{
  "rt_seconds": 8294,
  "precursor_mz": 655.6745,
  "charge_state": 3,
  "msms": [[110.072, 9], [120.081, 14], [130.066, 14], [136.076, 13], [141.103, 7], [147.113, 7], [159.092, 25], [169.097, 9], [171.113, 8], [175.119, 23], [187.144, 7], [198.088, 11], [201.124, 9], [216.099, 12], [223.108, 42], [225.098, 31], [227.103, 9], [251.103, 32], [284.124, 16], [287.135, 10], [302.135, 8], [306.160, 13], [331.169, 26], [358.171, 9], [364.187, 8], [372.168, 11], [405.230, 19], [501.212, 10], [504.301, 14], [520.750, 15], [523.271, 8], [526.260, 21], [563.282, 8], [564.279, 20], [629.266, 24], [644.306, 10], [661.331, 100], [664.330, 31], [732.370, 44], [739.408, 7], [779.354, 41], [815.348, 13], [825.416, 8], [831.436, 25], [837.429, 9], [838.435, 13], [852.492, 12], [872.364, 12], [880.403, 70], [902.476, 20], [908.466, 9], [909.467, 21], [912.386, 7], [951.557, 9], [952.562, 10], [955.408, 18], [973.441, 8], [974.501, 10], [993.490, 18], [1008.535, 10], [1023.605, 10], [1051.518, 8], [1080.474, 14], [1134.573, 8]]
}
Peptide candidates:
1) SYLGLSQAATAAVAPPYER (prob. 90%)
PTMs: none
Chemical formula: C88H137N23O28
Theoretical neutral mass: 1964.0003 Da
Matched intensity: 36%
Bond coverage: 8 of 18
Protein: RNA-binding protein 14 (RBM14, A0A8V0X366)
Protein positions: 638-656
Protein's organism: Gallus gallus
Observed mass: 1964.002 Da
Cleavage: one end was not made by the enzyme
Stretches of unproven order: S1-Y2, G4-A11, P16-E18
Fragment matches: y5 661.331, y6 732.370, a2 223.108, b2 251.103, y5++ 331.169, y7 831.436, y1 175.119, y8 902.476, y4 564.279, Imm-Y 136.076, y5-NH3 644.306, y2-NH3 287.135, b10-H2O 974.501, y6-NH3++ 358.171, b3 364.187, b12 1134.573

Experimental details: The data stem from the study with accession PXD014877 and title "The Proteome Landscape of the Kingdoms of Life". Experimental condition: organism: Gallus gallus; fraction: high-pH fraction 7. The digestion used trypsin. The instrument was Q Exactive, and the fragmentation method was HCD.